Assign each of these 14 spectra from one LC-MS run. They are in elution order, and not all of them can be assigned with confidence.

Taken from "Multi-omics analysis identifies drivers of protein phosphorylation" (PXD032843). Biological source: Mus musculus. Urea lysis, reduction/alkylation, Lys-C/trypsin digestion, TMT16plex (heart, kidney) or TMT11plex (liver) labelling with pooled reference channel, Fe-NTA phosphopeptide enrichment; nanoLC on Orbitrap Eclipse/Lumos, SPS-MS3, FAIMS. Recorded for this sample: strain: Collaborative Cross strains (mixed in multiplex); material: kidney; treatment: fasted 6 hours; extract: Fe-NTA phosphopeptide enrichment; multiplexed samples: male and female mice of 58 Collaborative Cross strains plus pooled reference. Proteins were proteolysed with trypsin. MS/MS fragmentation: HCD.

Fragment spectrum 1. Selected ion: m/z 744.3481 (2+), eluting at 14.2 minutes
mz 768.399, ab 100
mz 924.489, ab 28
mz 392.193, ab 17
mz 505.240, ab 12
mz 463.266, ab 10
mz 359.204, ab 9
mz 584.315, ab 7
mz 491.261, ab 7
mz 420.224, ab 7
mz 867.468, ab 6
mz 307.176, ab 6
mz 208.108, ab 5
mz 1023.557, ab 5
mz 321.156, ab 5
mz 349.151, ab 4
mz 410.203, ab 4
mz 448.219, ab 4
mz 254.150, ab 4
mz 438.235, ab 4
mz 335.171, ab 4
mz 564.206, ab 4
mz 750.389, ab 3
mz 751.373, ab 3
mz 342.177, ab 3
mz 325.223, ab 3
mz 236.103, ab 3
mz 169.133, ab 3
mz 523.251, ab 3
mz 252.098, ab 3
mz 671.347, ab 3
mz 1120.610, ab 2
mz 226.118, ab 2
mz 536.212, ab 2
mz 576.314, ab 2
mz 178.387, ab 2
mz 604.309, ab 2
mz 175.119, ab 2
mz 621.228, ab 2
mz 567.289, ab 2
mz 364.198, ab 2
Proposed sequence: (+42.01)-ASS(+79.97)PVGVPSPQPSR
Confidence: medium
Runners-up: (+42.01)-AS(+79.97)SPVGVPSPQPSR (very low)
The site of the modification is ambiguous.
Peaks accounted for (top candidate): 175.12 y1, 359.20 y3, 584.32 y5, 671.35 y6, 768.40 y7, 867.47 y8, 924.49 y9, 1023.56 y10, 1120.61 y11, 564.21 b5, 621.23 b6, 342.18 y3-NH3, 567.29 y5-NH3, 750.39 y7-H2O, 751.37 y7-NH3, 523.25 b6-H3PO4, 536.21 a5, 226.12 PQ internal, 254.15 PVG internal, 410.20 PSPQ internal

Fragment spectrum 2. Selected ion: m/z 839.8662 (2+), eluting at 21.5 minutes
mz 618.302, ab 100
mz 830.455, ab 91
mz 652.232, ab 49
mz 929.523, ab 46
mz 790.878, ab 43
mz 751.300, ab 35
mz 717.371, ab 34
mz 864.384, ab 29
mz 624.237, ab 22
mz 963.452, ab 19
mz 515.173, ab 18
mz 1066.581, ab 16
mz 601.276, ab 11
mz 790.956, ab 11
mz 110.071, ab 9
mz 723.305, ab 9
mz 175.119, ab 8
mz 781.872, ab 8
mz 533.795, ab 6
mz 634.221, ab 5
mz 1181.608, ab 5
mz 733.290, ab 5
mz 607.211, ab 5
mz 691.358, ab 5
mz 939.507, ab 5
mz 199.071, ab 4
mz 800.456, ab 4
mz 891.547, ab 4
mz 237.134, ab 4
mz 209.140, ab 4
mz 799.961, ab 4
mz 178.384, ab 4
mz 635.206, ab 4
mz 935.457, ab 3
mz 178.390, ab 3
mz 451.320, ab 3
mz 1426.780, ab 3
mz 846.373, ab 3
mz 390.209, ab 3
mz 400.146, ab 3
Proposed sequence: (+42.01)-S(+79.97)SSNDHVLVPMSQR
Confidence: low
Runners-up: (+42.01)-SS(+79.97)SNDHVLVPMSQR (very low); (+42.01)-SSS(+79.97)NDHVLVPMSQR (very low)
The site of the modification is ambiguous.
Peaks accounted for (top candidate): 175.12 y1, 390.21 y3, 618.30 y5, 717.37 y6, 830.46 y7, 929.52 y8, 1066.58 y9, 533.80 y9 2+, 1181.61 y10, 601.28 y5-NH3, 199.07 b2-H3PO4, 400.15 b4-H3PO4, 515.17 b5-H3PO4, 652.23 b6-H3PO4, 751.30 b7-H3PO4, 864.38 b8-H3PO4, 963.45 b9-H3PO4, 790.88 precursor-H3PO4 2+, 209.14 HV-CO internal, 237.13 HV internal, 110.07 Imm-H

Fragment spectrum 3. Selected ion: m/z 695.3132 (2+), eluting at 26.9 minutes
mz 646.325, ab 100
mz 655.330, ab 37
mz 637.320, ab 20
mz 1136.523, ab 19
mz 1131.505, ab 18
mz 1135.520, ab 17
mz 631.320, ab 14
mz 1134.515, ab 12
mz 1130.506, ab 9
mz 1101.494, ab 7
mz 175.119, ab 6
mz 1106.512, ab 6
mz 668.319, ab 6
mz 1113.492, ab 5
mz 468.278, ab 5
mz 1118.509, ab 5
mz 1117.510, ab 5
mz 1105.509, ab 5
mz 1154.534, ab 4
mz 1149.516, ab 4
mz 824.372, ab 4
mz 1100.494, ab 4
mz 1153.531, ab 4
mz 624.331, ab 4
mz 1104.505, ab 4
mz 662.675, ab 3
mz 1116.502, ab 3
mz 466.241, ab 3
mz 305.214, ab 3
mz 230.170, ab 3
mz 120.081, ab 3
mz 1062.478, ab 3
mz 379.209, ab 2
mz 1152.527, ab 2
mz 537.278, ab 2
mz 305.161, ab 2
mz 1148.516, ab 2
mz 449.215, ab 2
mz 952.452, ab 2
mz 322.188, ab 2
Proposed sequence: (+304.21)-YSS(+79.97)MASGFR
Confidence: low
Runners-up: (+304.21)-YS(+79.97)SMASGFR (low)
The site of the modification is ambiguous.
Peaks accounted for (top candidate): 175.12 y1, 322.19 y2, 379.21 y3, 466.24 y4, 537.28 y5, 668.32 y6, 468.28 b1, 305.16 y2-NH3, 449.22 y4-NH3, 824.37 y8-H3PO4, 624.33 b3-H3PO4, 646.33 precursor-H3PO4 2+, 120.08 Imm-F, 305.21 tag ion

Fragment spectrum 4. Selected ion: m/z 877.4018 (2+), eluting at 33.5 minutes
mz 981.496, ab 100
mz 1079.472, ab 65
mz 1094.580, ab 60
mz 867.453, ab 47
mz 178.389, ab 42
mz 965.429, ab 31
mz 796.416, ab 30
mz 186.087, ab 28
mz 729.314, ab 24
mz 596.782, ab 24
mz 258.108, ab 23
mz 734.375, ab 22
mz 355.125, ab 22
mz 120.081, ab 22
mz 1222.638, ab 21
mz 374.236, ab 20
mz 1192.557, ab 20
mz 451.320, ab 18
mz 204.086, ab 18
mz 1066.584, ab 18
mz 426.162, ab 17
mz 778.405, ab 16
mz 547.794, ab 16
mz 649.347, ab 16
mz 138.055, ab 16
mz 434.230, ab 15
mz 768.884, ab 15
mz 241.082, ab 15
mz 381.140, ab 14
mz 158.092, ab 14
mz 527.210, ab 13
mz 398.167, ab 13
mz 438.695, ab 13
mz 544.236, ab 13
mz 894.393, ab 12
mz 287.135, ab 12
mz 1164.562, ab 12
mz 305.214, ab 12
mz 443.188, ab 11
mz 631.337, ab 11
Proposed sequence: (+304.21)-S(+79.97)STSFANIQENAT
Confidence: low
Runners-up: (+304.21)-SS(+79.97)TSFANIQENAT (very low); (+304.21)-SST(+79.97)SFANIQENAT (very low); (+304.21)-SSTS(+79.97)FANIQENAT (very low)
The site of the modification is ambiguous.
Peaks accounted for (top candidate): 894.39 b5, 965.43 b6, 1079.47 b7, 1192.56 b8, 287.14 y3-H2O, 544.24 y5-H2O, 649.35 b4-H3PO4, 729.31 b4-H2O, 796.42 b5-H3PO4, 867.45 b6-H3PO4, 981.50 b7-H3PO4, 1094.58 b8-H3PO4, 1222.64 b9-H3PO4, 1164.56 a8, 158.09 AN-CO internal, 186.09 AN internal, 258.11 QE internal, 443.19 QENA internal, 120.08 Imm-F, 305.21 tag ion

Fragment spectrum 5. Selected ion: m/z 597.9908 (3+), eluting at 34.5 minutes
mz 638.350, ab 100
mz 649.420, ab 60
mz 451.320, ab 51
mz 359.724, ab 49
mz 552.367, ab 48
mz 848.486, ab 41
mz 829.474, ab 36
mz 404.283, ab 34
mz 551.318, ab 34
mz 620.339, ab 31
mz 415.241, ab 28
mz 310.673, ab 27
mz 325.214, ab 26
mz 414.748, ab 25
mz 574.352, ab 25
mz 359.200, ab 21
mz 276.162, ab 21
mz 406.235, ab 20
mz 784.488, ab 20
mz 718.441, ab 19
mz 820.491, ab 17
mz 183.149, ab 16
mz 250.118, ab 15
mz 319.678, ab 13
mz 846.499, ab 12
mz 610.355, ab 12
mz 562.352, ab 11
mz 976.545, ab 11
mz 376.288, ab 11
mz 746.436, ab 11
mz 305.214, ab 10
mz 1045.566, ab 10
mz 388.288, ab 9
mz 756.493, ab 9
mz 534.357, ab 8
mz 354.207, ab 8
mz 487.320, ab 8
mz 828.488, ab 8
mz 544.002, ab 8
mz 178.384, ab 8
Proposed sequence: (+304.21)-VM(+15.99)SPLQS(+79.97)PTK(+304.21)
Confidence: high
Runners-up: -
Order not fixed by the main ion series: P4-L5
Peaks accounted for: 451.32 y1, 552.37 y2, 649.42 y3, 325.21 y3 2+, 404.28 b1, 551.32 b2, 638.35 b3, 848.49 b5, 976.55 b6, 534.36 y2-H2O, 718.44 y4-H3PO4, 359.72 y4-H3PO4 2+, 846.50 y5-H3PO4, 487.32 b2-CH4SO, 574.35 b3-CH4SO, 620.34 b3-H2O, 784.49 b5-CH4SO, 1045.57 b7-H3PO4, 376.29 a1, 610.36 a3, 820.49 a5, 305.21 tag ion

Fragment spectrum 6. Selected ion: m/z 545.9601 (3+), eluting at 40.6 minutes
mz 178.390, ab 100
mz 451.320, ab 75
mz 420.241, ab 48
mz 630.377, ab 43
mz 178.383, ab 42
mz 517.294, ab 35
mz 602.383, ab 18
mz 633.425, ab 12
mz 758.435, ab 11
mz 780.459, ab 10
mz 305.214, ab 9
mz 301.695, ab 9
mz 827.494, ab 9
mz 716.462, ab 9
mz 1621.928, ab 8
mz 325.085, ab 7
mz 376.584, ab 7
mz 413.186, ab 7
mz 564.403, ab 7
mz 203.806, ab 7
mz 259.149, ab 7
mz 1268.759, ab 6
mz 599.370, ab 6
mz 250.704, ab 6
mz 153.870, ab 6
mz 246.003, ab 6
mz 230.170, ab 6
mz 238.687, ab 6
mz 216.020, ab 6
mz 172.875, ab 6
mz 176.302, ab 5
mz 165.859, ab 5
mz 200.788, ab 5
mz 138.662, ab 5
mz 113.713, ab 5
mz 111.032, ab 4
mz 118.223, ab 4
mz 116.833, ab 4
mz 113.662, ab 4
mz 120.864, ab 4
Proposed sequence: (+304.21)-DPIQM(+15.99)S(+79.97)LK(+304.21)
Confidence: high
Runners-up: -
Order not fixed by the main ion series: M5-S6
Peaks accounted for: 451.32 y1, 564.40 y2, 420.24 b1, 517.29 b2, 630.38 b3, 758.44 b4, 633.43 y3-H3PO4, 780.46 y4-H3PO4, 602.38 a3, 305.21 tag ion

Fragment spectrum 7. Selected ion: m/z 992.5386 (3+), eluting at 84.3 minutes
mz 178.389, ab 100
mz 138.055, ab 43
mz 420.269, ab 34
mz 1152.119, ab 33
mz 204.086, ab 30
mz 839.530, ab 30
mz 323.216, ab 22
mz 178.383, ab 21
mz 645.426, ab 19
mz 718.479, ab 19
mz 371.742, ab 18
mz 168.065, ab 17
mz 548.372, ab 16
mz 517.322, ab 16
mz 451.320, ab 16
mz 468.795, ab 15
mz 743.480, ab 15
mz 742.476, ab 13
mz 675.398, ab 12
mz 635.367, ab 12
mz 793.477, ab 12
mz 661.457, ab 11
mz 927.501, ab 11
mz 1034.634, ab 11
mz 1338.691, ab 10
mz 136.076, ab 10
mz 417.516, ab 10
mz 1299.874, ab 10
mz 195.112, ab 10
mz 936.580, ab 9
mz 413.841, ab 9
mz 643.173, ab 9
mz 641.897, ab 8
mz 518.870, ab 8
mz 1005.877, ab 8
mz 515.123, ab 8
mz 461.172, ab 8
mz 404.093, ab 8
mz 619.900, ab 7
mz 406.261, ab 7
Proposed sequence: (+304.21)-TLSS(+79.97)PSLQTDGLTASVPPPPPPK(+304.21)
Confidence: low
Runners-up: (+304.21)-TLS(+79.97)SPSLQTDGLTASVPPPPPPK(+304.21) (very low); (+304.21)-TLSSPS(+79.97)LQTDGLTASVPPPPPPK(+304.21) (very low)
The site of the modification is ambiguous.
Peaks accounted for (top candidate): 451.32 y1, 548.37 y2, 645.43 y3, 323.22 y3 2+, 742.48 y4, 371.74 y4 2+, 839.53 y5, 420.27 y5 2+, 936.58 y6, 468.80 y6 2+, 517.32 y7 2+, 406.26 b1, 675.40 b4-H3PO4

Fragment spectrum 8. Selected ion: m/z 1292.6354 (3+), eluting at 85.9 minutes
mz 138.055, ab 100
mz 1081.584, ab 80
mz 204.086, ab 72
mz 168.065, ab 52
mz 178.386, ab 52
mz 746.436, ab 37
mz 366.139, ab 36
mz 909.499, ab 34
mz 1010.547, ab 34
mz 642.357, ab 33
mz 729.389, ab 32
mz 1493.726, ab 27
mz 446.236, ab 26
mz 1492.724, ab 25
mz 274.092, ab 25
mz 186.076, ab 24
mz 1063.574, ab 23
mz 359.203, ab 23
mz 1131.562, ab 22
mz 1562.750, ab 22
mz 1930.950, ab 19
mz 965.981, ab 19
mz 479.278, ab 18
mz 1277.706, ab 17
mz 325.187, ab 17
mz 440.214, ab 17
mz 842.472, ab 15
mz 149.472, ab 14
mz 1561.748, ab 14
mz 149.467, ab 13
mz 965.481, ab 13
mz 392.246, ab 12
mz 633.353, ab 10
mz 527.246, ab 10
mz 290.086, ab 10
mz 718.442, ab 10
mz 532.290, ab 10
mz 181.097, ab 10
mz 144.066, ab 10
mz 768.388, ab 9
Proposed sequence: (+304.21)-SSPGLYTAPVQDSLQPTAVS(+79.97)PTYSSDISPVSPSR
Confidence: fairly high
Runners-up: -
Order not fixed by the main ion series: P3-G4, P9-V10, Q11-S20, P21-Y23, S24-D26, P29-V30, P32-R34
Peaks accounted for: 359.20 y3, 446.24 y4, 642.36 y6, 729.39 y7, 842.47 y8, 1131.56 y11, 1492.72 y14, 392.25 b1, 479.28 b2, 633.35 b4, 746.44 b5, 909.50 b6, 1010.55 b7, 1081.58 b8, 1277.71 b10, 1561.75 y15-H3PO4, 965.48 y19-H3PO4 2+, 1063.57 b8-H2O, 718.44 a5, 325.19 PVQ internal, 440.21 PVQD internal, 527.25 PVQDS internal, 965.98 y19-H3PO4 2+ 13C, 1493.73 y14 13C, 1562.75 y15-H3PO4 13C

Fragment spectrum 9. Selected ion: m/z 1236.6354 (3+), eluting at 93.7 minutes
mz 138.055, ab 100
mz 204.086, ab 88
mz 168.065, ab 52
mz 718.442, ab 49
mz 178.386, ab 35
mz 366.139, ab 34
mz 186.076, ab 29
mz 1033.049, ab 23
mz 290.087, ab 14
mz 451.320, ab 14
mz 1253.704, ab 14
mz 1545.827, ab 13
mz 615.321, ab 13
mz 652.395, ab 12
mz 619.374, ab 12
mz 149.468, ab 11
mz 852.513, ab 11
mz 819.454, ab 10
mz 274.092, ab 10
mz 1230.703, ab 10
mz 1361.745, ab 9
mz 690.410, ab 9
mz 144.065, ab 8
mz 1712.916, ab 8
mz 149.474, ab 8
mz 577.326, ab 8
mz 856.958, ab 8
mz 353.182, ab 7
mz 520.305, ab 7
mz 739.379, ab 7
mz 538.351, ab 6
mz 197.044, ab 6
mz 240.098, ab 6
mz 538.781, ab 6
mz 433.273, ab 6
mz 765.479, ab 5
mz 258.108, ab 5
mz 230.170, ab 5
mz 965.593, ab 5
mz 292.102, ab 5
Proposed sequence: (+304.21)-QSVVPSQSLMTT(+79.97)PPASPQSFGSGSLSINSK(+304.21)
Confidence: medium
Runners-up: (+304.21)-QSVVPSQSLMT(+79.97)TPPASPQSFGSGSLSINSK(+304.21) (very low)
The site of the modification is ambiguous.
Peaks accounted for (top candidate): 451.32 y1, 538.35 y2, 652.40 y3, 765.48 y4, 852.51 y5, 965.59 y6, 1253.70 y10, 1712.92 y14, 856.96 y14 2+, 1033.05 y18 2+, 433.27 b1, 520.31 b2, 619.37 b3, 718.44 b4, 1230.70 b9, 1361.75 b10, 1545.83 b12-H3PO4, 353.18 PPAS internal

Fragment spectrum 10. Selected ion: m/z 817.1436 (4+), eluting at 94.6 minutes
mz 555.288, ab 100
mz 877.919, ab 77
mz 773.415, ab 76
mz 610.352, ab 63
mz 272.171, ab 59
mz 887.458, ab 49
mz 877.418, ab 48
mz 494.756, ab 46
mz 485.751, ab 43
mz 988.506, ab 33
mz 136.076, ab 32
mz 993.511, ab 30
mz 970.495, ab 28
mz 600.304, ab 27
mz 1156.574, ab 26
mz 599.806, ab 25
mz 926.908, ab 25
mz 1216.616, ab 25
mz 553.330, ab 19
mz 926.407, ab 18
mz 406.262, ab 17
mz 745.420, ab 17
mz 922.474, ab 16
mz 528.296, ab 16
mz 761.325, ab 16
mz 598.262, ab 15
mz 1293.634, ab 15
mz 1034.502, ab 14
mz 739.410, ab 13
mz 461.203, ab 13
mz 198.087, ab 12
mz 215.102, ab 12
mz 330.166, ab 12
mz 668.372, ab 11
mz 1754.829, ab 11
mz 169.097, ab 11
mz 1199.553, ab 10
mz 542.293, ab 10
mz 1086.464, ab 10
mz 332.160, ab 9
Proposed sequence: (+304.21)-TFGYNTIDVVPAYEHYANS(+79.97)ALPGEPR
Confidence: high
Runners-up: -
Order not fixed by the main ion series: I7-D8, P11-S19, P22-E24, P25-R26
Peaks accounted for: 272.17 y2, 555.29 y5, 668.37 y6, 739.41 y7, 926.41 y16 2+, 406.26 b1, 553.33 b2, 610.35 b3, 773.42 b4, 887.46 b5, 988.51 b6, 1216.62 b8, 922.47 y9-H3PO4, 993.51 y10-H3PO4, 1156.57 y11-H3PO4, 1293.63 y12-H3PO4, 877.42 y16-H3PO4 2+, 970.50 b6-H2O, 745.42 a4, 169.10 PA internal, 215.10 DV internal, 330.17 TID internal, 332.16 PAY internal, 461.20 PAYE internal, 598.26 PAYEH internal, 761.33 PAYEHY internal, 136.08 Imm-Y, 877.92 y16-H3PO4 2+ 13C, 926.91 y16 2+ 13C

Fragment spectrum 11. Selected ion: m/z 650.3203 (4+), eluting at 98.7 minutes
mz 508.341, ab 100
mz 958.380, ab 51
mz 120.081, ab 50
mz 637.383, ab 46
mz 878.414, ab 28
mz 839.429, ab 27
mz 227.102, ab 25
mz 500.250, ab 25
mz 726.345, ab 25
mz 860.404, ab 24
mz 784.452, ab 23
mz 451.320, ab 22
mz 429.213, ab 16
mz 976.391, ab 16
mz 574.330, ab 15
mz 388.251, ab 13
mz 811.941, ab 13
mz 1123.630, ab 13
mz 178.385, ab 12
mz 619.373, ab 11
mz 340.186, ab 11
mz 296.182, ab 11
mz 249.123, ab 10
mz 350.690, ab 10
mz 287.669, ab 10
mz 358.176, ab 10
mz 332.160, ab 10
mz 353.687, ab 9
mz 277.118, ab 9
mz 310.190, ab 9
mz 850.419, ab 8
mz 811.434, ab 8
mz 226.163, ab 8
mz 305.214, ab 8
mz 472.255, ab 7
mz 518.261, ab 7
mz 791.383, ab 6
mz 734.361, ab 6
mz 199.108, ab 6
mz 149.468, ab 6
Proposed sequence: (+304.21)-T(+79.97)WC(+57.02)GSPPYAAPELFEGK(+304.21)
Confidence: high
Runners-up: -
Order not fixed by the main ion series: T1-S5, P6-A10, P11-L13
Peaks accounted for: 451.32 y1, 226.16 y1 2+, 508.34 y2, 637.38 y3, 784.45 y4, 1123.63 y7, 811.94 y12 2+, 976.39 b5, 619.37 y3-H2O, 310.19 y3-H2O 2+, 574.33 b2-H3PO4, 734.36 b3-H3PO4, 791.38 b4-H3PO4, 878.41 b5-H3PO4, 958.38 b5-H2O, 199.11 PE-CO internal, 227.10 PE internal, 249.12 FE-CO internal, 277.12 FE internal, 332.16 PYA internal, 340.19 PEL internal, 358.18 PPY internal, 429.21 PPYA internal, 500.25 PPYAA internal, 120.08 Imm-F, 305.21 tag ion

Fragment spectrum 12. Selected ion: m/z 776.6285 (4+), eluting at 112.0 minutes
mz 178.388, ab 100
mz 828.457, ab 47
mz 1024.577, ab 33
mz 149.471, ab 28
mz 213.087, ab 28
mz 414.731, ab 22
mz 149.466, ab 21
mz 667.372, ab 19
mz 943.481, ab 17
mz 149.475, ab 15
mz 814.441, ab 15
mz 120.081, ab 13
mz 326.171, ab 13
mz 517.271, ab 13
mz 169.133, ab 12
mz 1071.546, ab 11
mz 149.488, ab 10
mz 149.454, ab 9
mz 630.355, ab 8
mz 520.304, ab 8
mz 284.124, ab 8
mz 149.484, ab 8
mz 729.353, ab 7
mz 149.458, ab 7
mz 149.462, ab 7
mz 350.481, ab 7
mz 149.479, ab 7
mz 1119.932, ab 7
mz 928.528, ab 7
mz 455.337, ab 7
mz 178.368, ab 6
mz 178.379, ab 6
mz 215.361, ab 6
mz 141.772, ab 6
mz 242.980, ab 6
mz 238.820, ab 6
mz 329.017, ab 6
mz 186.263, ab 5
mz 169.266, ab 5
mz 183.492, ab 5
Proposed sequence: (+304.21)-SQFFEQGS(+79.97)SDSVAPDLPVPTLSAPSR
Confidence: very low
Runners-up: (+304.21)-SQFFEQGSSDS(+79.97)VAPDLPVPTLSAPSR (very low); (+304.21)-SQFFEQGSS(+79.97)DSVAPDLPVPTLSAPSR (very low)
The site of the modification is ambiguous.
Peaks accounted for (top candidate): 517.27 y5, 630.36 y6, 828.46 y8, 414.73 y8 2+, 1024.58 y10, 520.30 b2, 667.37 b3, 814.44 b4, 943.48 b5, 1071.55 b6, 284.12 APD internal, 326.17 PDL internal, 120.08 Imm-F

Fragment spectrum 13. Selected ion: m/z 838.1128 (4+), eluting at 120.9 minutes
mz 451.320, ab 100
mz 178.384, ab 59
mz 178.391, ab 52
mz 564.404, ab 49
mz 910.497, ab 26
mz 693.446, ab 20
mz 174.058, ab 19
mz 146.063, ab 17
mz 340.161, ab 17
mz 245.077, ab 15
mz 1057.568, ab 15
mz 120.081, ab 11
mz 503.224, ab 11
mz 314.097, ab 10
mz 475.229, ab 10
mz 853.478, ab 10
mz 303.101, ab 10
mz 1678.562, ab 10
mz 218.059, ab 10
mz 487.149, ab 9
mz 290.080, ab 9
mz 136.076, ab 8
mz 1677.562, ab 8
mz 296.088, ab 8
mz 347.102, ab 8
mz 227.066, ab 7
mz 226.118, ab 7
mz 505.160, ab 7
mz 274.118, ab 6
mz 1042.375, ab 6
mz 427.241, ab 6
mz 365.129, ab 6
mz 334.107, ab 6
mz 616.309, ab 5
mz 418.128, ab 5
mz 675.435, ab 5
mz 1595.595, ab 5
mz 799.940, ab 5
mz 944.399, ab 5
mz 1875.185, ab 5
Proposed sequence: (+42.01)-MEDSM(+15.99)DMDMS(+79.97)PLRPQNYLFGC(+57.02)ELK(+304.21)
Confidence: medium
Runners-up: (+42.01)-MEDS(+79.97)M(+15.99)DMDMSPLRPQNYLFGC(+57.02)ELK(+304.21) (very low)
The site of the modification is ambiguous.
Peaks accounted for (top candidate): 451.32 y1, 564.40 y2, 693.45 y3, 853.48 y4, 427.24 y4 2+, 910.50 y5, 1057.57 y6, 174.06 b1, 303.10 b2, 418.13 b3, 505.16 b4, 1677.56 b13, 675.44 y3-H2O, 487.15 b4-H2O, 146.06 a1, 218.06 GC(+57.02) internal, 226.12 PQ internal, 227.07 ED-H2O internal, 245.08 ED internal, 290.08 C(+57.02)E internal, 340.16 PQN internal, 347.10 GC(+57.02)E internal, 365.13 FGC(+57.02) internal, 503.22 PQNY internal, 616.31 PQNYL internal, 120.08 Imm-F, 136.08 Imm-Y, 1678.56 b13 13C

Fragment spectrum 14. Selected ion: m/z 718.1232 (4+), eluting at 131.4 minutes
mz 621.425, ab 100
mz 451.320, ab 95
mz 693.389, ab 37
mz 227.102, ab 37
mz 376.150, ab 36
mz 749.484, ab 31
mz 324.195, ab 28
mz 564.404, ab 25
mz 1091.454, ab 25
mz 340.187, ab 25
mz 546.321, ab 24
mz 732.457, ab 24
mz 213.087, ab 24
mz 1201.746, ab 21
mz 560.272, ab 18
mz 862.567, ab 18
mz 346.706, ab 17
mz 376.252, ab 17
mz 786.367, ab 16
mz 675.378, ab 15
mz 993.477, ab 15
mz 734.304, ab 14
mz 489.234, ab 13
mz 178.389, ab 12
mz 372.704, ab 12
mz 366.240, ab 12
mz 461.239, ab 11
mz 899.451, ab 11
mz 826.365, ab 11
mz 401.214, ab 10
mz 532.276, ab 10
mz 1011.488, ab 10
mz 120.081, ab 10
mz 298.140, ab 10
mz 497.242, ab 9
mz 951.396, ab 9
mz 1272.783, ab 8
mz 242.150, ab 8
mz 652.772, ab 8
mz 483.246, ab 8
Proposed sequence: (+304.21)-AS(+79.97)TFC(+57.02)GTPDYIAPEILQGLK(+304.21)
Confidence: low
Runners-up: (+304.21)-AST(+79.97)FC(+57.02)GTPDYIAPEILQGLK(+304.21) (low)
The site of the modification is ambiguous.
Peaks accounted for (top candidate): 451.32 y1, 564.40 y2, 621.43 y3, 749.48 y4, 862.57 y5, 1201.75 y8, 1272.78 y9, 376.25 b1, 951.40 b5, 732.46 y4-NH3, 546.32 b3-H3PO4, 693.39 b4-H3PO4, 1011.49 b7-H3PO4, 1091.45 b7-H2O, 213.09 PD internal, 227.10 PE internal, 242.15 LQ internal, 298.14 APE internal, 340.19 PEI internal, 376.15 PDY internal, 489.23 PDYI internal, 560.27 PDYIA internal, 120.08 Imm-F